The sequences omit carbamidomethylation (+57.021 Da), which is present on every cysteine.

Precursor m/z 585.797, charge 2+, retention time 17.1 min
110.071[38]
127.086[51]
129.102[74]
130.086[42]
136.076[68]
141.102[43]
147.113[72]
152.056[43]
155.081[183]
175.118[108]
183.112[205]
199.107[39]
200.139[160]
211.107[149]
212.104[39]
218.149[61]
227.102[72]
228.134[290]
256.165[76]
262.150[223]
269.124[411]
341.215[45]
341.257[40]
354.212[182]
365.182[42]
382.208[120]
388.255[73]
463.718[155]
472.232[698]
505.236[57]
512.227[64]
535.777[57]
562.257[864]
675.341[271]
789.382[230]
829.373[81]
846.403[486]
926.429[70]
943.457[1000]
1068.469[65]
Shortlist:
- INPGNIGNESR | 0.99
Monoisotopic mass: 1169.5789 Da; Intensity explained: 83%; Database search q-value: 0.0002; Measured neutral mass: 1169.579 Da
Peak labels: int PG-CO = 127.086; int PG = 155.081; y1+ = 175.118; a2+ = 200.139; b2-NH3+ = 211.107; int NP = 212.104; b2+ = 228.134; y2+ = 262.150; int NPG = 269.124; a4+ = 354.212; b4-NH3+ = 365.182; b4+ = 382.208; y9-NH3++ = 463.718; y9++ = 472.232; y4+ = 505.236; y5+ = 562.257; y6+ = 675.341; y7+ = 789.382; y8-NH3+ = 829.373; y8+ = 846.403; y9-NH3+ = 926.429; y9+ = 943.457

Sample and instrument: Cleavage enzyme: trypsin. Fragmentation: HCD; instrument: Q Exactive.